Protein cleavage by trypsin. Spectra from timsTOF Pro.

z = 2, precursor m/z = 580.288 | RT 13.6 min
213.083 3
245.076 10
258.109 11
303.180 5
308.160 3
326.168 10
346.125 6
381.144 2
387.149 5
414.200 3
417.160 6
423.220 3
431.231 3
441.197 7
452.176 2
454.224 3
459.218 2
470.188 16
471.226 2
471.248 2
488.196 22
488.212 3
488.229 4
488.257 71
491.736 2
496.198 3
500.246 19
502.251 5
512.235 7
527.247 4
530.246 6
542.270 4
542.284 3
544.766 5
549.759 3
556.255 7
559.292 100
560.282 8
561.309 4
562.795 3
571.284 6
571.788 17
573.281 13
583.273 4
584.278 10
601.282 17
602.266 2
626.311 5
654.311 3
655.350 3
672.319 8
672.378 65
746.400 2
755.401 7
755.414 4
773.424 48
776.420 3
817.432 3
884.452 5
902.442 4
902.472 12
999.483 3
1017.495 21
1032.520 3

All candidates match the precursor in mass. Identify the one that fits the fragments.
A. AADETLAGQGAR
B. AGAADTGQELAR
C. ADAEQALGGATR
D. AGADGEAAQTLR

Answer: A

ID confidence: 99%
Identified fragments:
mz,ion
559.29,y6
488.26,y5
672.38,y7
773.42,y8
488.20,b5
1017.50,y10
500.25,y10-H2O^2
601.28,b6
470.19,b5-H2O
902.47,y9
258.11,b3
245.08,internal-DE
672.32,b7
571.28,p-H2O^2
417.16,internal-ADET
346.13,internal-DET
303.18,y3
544.77,y11^2
884.45,y9-H2O
387.15,b4
583.27,b6-H2O
542.27,y6-NH3
755.41,y8-H2O
654.31,b7-H2O
999.48,y10-H2O
431.23,y4
655.35,y7-NH3
471.23,y5-NH3